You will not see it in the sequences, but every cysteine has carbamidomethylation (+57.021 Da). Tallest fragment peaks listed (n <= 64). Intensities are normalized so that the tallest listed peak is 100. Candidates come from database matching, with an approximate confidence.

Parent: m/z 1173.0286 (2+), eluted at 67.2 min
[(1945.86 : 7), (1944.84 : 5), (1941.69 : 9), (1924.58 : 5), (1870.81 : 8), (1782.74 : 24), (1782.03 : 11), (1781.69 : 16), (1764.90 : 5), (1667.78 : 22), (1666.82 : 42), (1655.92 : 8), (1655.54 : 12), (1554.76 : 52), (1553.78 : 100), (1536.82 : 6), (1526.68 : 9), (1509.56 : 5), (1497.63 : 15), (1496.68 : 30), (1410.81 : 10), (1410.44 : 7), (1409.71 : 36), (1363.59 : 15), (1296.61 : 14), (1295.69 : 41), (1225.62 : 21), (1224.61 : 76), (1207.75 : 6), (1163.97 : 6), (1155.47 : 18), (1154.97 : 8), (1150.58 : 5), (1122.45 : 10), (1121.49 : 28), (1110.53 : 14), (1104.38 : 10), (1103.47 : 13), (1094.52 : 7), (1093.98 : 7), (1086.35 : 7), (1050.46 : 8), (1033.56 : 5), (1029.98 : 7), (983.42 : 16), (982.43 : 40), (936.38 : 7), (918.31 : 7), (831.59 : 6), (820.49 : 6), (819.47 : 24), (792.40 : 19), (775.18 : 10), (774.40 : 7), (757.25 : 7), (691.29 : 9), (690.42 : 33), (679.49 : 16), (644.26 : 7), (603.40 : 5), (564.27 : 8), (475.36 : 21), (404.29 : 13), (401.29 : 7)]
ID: ASGANYDLGSNAGGQYESQAGSIK
Chance of being right: 0.99
Modified residues: none; Elemental formula: C97H149N29O39; Calculated mass: 2344.0567 Da; Error: -6.0 ppm; From protein: ADF-H domain-containing protein (AB1Y20_016788, A0AB34IB35); Location: 177-200; Organism: Prymnesium parvum
Labelled peaks: 404.29 is y4+, 475.36 is y5+, 603.40 is y6+, 690.42 is y7+, 819.47 is y8+, 982.43 is y9+, 1110.53 is y10+, 1224.61 is y12+, 1295.69 is y13+, 1409.71 is y14+, 1496.68 is y15+, 1553.78 is y16+, 1666.82 is y17+, 1781.69 is y18+, 1944.84 is y19+, 1029.98 is y20++, 1093.98 is y22++, 401.29 is b5+, 564.27 is b6+, 679.49 is b7+, 792.40 is b8+, 936.38 is b10+, 1050.46 is b11+, 1121.49 is b12+, 1363.59 is b15+, 1526.68 is b16+, 1655.92 is b17+, 1870.81 is b19+, 1536.82 is y16-NH3+, 1764.90 is y18-NH3+, 774.40 is b8-H2O+, 831.59 is b9-H2O+, 918.31 is b10-H2O+, 1033.56 is b11-NH3+, 1103.47 is b12-H2O+, 1509.56 is b16-NH3+, 691.29 is y7+ iso1, 820.49 is y8+ iso1, 983.42 is y9+ iso1, 1104.38 is b12-H2O+ iso1, 1122.45 is b12+ iso1, 1225.62 is y12+ iso1, 1296.61 is y13+ iso1, 1497.63 is y15+ iso1, 1554.76 is y16+ iso1, 1667.78 is y17+ iso1, 1945.86 is y19+ iso1

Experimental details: Biological source: Prymnesium parvum. Sample conditions: strain: 12B1; material: lyophilized cell pellet; extract: tryptic peptides (urea/SDS lysate). Protease for the digest: trypsin. Data were collected with CID fragmentation on Orbitrap Fusion. Fragments were measured at unit resolution, so match them within 0.5 m/z.